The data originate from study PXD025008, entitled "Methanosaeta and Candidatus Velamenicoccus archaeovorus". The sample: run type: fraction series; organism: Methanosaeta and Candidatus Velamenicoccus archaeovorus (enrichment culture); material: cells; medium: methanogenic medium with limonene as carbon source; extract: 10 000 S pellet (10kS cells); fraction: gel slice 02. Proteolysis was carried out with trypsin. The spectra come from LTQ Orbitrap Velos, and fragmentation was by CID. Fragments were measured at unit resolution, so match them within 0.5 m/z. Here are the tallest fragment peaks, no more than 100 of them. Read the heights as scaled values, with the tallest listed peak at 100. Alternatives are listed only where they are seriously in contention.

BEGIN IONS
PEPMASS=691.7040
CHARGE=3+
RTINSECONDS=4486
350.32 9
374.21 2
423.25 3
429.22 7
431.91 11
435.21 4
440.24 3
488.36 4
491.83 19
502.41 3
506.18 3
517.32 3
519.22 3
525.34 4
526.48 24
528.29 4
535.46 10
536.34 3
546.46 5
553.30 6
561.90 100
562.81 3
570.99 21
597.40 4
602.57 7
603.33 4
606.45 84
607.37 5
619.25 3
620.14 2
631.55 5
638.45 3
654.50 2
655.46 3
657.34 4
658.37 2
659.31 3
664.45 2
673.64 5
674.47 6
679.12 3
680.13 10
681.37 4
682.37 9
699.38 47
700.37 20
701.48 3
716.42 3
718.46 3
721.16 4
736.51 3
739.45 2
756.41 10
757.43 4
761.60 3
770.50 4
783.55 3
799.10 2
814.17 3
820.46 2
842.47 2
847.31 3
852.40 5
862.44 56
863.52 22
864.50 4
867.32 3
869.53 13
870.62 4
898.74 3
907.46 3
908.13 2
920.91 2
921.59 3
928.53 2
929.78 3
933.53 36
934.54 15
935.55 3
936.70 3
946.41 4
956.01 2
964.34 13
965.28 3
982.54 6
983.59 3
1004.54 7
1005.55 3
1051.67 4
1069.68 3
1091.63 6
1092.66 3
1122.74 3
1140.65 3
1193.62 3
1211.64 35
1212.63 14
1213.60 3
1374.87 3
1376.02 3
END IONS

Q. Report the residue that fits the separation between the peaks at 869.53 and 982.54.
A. They sit 113.01 apart, and that matches leucine or isoleucine (L/I) (residue mass 113.08).

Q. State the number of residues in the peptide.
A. It contains 19 residues.

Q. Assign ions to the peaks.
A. 374.21 (y(3)), 488.36 (y(4)), 699.38 (y(6)), 350.32 (y(6) 2+), 862.44 (y(7)), 431.91 (y(7) 2+), 933.53 (y(8)), 1004.54 (y(9)), 1091.63 (y(10)), 429.22 (b(4)), 528.29 (b(5)), 657.34 (b(6)), 756.41 (b(7)), 869.53 (b(8)), 982.54 (b(9)), 491.83 (b(9) 2+), 1069.68 (b(10)), 535.46 (b(10) 2+), 1140.65 (b(11)), 570.99 (b(11) 2+), 1211.64 (b(12)), 606.45 (b(12) 2+), 964.34 (b(18) 2+), 682.37 (y(6)-NH3), 526.48 (b(10)-H2O 2+), 561.90 (b(11)-H2O 2+), 658.37 (b(6) isotope), 700.37 (y(6) isotope), 757.43 (b(7) isotope), 863.52 (y(7) isotope), 870.62 (b(8) isotope), 934.54 (y(8) isotope), 983.59 (b(9) isotope), 1005.55 (y(9) isotope), 1092.66 (y(10) isotope), 1212.63 (b(12) isotope)

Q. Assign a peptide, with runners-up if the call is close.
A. TNNVVEVILSAAYPNNNLK
Confidence: 99%

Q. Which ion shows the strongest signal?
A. m/z 561.90 is b(11)-H2O 2+: the first 11 residues (TNNVVEVILSA), charge 2+ after loss of water.